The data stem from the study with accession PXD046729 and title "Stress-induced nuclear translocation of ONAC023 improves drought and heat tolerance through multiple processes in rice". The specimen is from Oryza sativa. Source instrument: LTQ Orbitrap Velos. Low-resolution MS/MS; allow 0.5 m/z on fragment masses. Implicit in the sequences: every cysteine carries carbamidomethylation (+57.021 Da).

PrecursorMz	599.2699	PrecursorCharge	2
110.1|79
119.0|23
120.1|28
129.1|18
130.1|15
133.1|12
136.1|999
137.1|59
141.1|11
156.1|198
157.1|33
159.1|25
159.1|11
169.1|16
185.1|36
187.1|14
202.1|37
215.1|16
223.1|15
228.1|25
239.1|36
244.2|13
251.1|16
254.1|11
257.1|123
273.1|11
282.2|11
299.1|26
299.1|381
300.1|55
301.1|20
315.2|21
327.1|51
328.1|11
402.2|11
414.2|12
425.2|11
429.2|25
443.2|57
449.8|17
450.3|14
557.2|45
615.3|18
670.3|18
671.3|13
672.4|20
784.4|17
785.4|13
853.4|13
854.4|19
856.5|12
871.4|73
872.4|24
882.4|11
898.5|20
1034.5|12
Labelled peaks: b2 = 299.1, y4 = 557.2, y3 = 429.2, y2-H3PO4 = 244.2
Possible sequences:
* [Acetyl]-KQNDLQSS[Phospho]R	0.55
* K[Acetyl]QNDLQSS[Phospho]R	0.40
* [Acetyl]-KQNDLQS[Phospho]SR	0.05
The peaks do not settle the modification site.
Measured neutral mass: 1196.525 Da